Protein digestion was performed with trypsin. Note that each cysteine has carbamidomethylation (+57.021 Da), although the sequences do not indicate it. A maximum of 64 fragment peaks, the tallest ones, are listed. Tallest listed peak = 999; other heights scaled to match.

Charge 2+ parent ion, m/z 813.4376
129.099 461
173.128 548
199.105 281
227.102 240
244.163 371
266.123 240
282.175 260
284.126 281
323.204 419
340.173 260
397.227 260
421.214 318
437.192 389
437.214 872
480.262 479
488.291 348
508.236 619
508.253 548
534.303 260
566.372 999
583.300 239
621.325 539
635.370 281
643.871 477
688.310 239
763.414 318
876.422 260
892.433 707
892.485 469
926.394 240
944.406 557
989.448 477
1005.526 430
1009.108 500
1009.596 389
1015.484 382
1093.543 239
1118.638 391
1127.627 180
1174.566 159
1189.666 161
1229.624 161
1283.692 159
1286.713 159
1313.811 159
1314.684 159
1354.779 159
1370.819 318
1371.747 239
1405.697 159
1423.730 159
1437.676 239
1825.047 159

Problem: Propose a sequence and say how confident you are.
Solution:
  [-17.0265]-QIDPALLEQFKQGR, probability 99%

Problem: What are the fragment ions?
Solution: 488.291 [y4] | 635.370 [y5] | 763.414 [y6] | 1118.638 [y9] | 1189.666 [y10] | 1286.713 [y11] | 643.871 [y11++] | 508.236 [b5] | 621.325 [b6]